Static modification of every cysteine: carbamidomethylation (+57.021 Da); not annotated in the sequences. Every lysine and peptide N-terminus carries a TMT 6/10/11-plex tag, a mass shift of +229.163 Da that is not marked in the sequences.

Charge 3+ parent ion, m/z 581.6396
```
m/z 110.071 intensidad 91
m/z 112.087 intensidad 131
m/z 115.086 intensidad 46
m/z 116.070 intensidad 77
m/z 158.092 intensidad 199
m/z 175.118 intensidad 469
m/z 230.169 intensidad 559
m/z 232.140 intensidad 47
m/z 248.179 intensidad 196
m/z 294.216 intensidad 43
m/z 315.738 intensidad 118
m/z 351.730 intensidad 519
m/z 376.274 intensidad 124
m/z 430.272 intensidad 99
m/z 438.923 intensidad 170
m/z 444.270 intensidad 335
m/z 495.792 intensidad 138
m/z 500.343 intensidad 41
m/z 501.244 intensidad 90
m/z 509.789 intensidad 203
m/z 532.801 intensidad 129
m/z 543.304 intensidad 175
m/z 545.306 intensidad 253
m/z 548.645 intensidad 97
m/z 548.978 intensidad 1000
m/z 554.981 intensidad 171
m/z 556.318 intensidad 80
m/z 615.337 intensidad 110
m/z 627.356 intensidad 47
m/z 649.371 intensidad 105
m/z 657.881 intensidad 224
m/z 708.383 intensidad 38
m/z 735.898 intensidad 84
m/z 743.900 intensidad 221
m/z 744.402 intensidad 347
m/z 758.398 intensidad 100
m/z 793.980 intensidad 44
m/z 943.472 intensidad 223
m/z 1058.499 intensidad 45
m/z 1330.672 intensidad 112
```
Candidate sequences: {"KDANMAAS[Phospho]LQR": "secure"}
Modifications: phosphorylation on S8 | Error: +1.0 ppm | Share of listed intensity explained: 59% | Bond coverage: 6 of 10 | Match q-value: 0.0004 | Protein match: Flagellar associated protein (CHLRE_03g171900v5, A0A2K3DX53) | Taxon: Chlamydomonas reinhardtii | Residues whose order the peaks leave open: A3-N4, A7-Q10
Identified fragments:
y1 +R	175.118
b1^2 +K	294.216
b2^2 +D	351.730
b4^2 +AN	444.270
b5^2 +M	509.789
b6^2 +A	545.306
y1-NH3	158.092
y5-H3PO4	556.318
y6-H3PO4	627.356
y7-H3PO4	758.398
y9-H3PO4	943.472
y10-H3PO4	1058.499
b8-H3PO4^2	615.337
precursor-H3PO4^3	548.978
imm R-NH3	112.087
tag ion	230.169

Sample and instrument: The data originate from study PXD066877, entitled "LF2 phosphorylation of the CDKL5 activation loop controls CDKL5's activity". The sample was prepared from Chlamydomonas reinhardtii. The proteins were cleaved with trypsin. The fragments were produced by HCD.